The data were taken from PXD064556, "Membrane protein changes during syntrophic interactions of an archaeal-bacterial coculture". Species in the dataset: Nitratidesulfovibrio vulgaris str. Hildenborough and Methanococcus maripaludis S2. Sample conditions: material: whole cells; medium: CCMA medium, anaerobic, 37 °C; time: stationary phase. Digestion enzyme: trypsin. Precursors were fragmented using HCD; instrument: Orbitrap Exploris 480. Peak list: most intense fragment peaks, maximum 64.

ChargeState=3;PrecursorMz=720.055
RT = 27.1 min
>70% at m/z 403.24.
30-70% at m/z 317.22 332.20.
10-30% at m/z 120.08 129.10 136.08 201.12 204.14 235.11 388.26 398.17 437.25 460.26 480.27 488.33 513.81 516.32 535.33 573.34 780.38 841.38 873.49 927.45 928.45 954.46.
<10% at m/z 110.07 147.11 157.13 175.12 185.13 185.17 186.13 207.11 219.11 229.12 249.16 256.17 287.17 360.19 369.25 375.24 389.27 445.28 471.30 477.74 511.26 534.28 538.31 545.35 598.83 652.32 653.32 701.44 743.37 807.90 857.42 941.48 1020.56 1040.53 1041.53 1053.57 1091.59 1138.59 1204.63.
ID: GARPSNEELLAFPGDKVVMK
P(correct): 0.90
Molecular formula: C95H156N26O29S
Explained intensity: 17%
Source protein: CoA-binding domain-containing protein (DVU_0585, Q72EJ3)
Location: 51-70
Organism: Nitratidesulfovibrio vulgaris
Observed mass: 2157.143 Da
Order taken from the database: G1-E8, P13-M19
Identified fragments: 873.49 y8; 120.08 immonium F; 129.10 y1-18; 954.46 b9; 437.25 y8^2+; 841.38 b8; 147.11 y1; 477.74 b9^2+; 1020.56 y9; 1091.59 y10; 534.28 b10^2+; 1138.59 b11; 360.19 y3-17
Likely also present: AYYLFGAGDPAHR/2 at m/z 719.35, with 175.12 y1; 235.11 b2; 398.17 b3; 480.27 y4; 511.26 b4; 652.32 y6; 780.38 y8; 927.45 y9; 1040.53 y10